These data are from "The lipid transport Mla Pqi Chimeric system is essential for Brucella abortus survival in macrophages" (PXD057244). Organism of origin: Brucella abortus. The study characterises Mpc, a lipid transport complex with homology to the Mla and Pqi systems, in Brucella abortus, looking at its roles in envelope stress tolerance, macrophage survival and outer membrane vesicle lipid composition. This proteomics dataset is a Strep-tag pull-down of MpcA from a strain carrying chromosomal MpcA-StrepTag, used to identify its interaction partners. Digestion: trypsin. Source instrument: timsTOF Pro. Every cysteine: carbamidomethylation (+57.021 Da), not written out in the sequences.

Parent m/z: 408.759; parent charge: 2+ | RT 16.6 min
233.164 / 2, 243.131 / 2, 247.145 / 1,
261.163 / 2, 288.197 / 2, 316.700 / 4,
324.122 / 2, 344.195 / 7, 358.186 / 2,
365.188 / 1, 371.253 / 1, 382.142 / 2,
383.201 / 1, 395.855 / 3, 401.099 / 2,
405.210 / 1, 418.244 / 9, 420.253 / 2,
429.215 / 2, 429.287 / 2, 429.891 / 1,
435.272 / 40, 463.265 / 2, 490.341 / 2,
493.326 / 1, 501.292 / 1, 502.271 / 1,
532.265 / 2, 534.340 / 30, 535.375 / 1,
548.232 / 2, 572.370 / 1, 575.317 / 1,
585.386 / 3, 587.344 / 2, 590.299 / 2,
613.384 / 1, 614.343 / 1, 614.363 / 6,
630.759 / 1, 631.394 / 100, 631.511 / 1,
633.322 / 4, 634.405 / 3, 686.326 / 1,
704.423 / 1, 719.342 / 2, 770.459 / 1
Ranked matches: {"GKPVFIR": 0.95}
Elemental formula: C39H65N11O8
Calculated monoisotopic mass: 815.5018 Da
Backbone bonds with an ion: 3 of 6
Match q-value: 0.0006
From protein: Ubiquinol-cytochrome c reductase iron-sulfur subunit (BruAb1_1532, F8WJT4)
Residues: 69-75
Species: Brucella abortus
Measured neutral mass: 815.503 Da
Residues the ladder does not order: G1-K2, F5-R7
What each peak is: 631.394 y5 | 435.272 y3 | 534.340 y4 | 418.244 y3-NH3 | 344.195 PVF internal | 614.363 y5-NH3 | 247.145 VF internal